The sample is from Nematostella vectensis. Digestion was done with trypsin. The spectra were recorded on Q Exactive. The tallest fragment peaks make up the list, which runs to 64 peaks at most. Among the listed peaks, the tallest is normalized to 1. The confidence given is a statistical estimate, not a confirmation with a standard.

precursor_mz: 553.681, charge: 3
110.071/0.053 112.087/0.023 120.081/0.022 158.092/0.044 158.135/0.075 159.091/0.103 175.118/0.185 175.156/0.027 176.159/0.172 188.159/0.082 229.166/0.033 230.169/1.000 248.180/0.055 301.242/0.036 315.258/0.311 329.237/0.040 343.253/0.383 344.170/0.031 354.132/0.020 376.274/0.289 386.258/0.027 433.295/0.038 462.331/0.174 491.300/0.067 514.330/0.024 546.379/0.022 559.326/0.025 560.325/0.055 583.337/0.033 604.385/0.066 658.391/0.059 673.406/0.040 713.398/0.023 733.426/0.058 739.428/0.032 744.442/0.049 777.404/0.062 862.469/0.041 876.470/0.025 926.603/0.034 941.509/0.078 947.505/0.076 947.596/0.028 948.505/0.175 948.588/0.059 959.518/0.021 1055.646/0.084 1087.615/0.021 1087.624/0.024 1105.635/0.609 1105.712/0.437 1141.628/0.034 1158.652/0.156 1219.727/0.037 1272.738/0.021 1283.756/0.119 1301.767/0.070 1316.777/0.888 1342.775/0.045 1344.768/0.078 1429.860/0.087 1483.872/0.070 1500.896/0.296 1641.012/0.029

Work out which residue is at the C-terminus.
Lysine, written K.

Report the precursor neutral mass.
The neutral mass is 1658.021 Da, from (m/z − 1.00728) × 3.

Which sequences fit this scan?
1. [TMT6plex]-IPK[TMT6plex]EELDK[TMT6plex] (99%)

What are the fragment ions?
- tag ion, 230.169
- a_1, 315.258
- b_1, 343.253
- y_1, 376.274
- y_2, 491.300
- y_3, 604.385
- int(PK[TMT6plex]EE), 713.398
- y_4, 733.426
- y_5, 862.469
- b_4, 926.603
- int(PK[TMT6plex]EELD), 941.509
- b_5, 1055.646
- y_6, 1219.727
- b_7, 1283.756
- y_7, 1316.777

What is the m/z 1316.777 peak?
The peak at m/z 1316.777 belongs to y_7, i.e. the last 7 residues (PKEELDK), charge 1+.

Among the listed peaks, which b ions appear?
b1, b4, b5 and b7.

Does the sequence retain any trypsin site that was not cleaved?
1, on the C-terminal side of K3.

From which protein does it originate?
FAS1 domain-containing protein (NEMVEDRAFT_v1g957, A7SGF8), residues 198 to 205; number of other genes with the same peptide: 1.